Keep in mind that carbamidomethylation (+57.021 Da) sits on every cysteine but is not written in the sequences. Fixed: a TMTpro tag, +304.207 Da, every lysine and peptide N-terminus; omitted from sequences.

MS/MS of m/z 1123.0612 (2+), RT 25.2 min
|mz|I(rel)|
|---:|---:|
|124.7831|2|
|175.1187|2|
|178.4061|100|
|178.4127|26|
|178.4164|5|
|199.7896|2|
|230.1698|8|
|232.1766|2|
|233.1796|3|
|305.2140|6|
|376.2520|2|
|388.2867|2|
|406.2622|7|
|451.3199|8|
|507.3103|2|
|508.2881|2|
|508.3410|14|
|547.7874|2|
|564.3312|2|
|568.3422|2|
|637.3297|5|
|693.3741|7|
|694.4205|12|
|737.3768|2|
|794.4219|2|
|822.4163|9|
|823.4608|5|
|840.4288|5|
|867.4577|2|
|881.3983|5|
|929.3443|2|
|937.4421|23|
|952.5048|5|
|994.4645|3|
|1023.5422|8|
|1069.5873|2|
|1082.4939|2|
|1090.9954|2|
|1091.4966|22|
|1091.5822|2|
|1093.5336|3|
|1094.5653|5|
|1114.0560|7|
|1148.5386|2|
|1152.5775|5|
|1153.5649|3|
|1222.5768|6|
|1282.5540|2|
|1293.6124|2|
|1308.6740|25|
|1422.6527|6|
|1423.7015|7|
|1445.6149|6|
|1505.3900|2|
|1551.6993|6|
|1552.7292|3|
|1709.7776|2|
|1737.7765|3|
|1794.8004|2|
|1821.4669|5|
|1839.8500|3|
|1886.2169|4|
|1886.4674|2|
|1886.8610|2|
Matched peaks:
  451.3199 y1+ +K
  508.3410 y2+ +G
  694.4205 y3+ +W
  823.4608 y4+ +E
  952.5048 y5+ +E
  1023.5422 y6+ +A
  1152.5775 y7+ +E
  1308.6740 y9+ +GV
  1423.7015 y10+ +N(+0.98)
  1839.8500 y14+
  406.2622 b1+ +T
  507.3103 b2+ +T
  564.3312 b3+ +G
  693.3741 b4+ +E
  822.4163 b5+ +E
  937.4421 b6+ +N(+0.98)
  994.4645 b7+ +G
  1093.5336 b8+ +V
  1222.5768 b9+ +E
  1293.6124 b10+ +A
  1422.6527 b11+ +E
  1551.6993 b12+ +E
  1737.7765 b13+ +W
  1794.8004 b14+ +G
  794.4219 a5+
  1709.7776 a13+
  1114.0560 precursor-H2O++
  305.2140 cleaved tag
Candidate: TTGEEN(+0.98)GVEAEEWGK
Estimated confidence: confident, 99%
Elemental formula: C84[13C]14H151N19[15N]4O36; Calculated mass: 2244.1043 Da; Mass error: +1.6 ppm; Intensity explained: 43%; Bond coverage: 14 of 14; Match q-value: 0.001; Source protein: Dynamin-1-like protein (DNM1L, O00429); Residues: 78-92

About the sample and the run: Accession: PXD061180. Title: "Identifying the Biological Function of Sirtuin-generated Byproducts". Species sampled: Homo sapiens. Experimental condition: strain: HCT116; material: cell lysate; extract: soluble fraction after 48-58 °C heat gradient; multiplexed treatments: water control, O-acetyl-ADP-ribose, ADP-ribose, nicotinamide, NAD, AMP (1 mM each). The peptides result from digestion with trypsin. Which instrument and fragmentation? Orbitrap Fusion Lumos and HCD.